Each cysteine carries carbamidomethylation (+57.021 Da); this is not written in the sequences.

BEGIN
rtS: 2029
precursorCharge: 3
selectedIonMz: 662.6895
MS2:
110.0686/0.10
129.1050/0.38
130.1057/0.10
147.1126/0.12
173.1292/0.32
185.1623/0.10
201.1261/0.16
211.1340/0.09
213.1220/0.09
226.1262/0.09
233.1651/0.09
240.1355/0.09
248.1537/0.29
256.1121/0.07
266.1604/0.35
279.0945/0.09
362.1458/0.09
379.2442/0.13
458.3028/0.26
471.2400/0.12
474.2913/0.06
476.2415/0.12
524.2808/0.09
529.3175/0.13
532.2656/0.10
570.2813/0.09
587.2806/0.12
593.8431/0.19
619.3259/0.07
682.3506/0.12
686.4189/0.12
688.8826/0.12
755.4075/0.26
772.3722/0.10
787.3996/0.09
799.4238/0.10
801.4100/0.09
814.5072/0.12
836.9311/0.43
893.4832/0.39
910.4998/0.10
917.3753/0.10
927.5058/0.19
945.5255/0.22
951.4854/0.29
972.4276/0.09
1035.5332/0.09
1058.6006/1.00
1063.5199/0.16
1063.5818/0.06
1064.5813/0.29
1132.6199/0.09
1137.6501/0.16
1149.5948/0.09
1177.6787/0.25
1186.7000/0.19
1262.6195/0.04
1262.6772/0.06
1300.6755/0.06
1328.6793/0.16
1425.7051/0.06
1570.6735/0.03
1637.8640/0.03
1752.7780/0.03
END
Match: SILYDEQSVHKVEPITK, firm
Theoretical neutral mass: 1985.0470 Da
Precursor mass error: -0.1 ppm
Matched intensity: 30%
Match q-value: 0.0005
Stretches of unproven order: S1-I2, D5-Q7, S8-H10, V12-E13, P14-T16
Fragment matches:
  147.1126 y(1)
  458.3028 y(4)
  686.4189 y(6)
  814.5072 y(7)
  1137.6501 y(10)
  755.4075 y(13)++
  836.9311 y(14)++
  893.4832 y(15)++
  201.1261 b(2)
  1300.6755 b(11)
  129.1050 y(1)-H2O
  688.8826 y(12)-H2O++
  173.1292 a(2)
  110.0686 Imm-H

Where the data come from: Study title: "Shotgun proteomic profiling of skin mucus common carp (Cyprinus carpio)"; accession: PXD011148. In terms of species, the sample is from Cyprinus carpio. Sample conditions: material: skin mucus; treatment: Ichthyophthirius multifiliis exposure by cohabitation; time: 9 days post-exposure; group: exposed 9 days. Digested with trypsin. MS/MS acquired on TripleTOF 5600.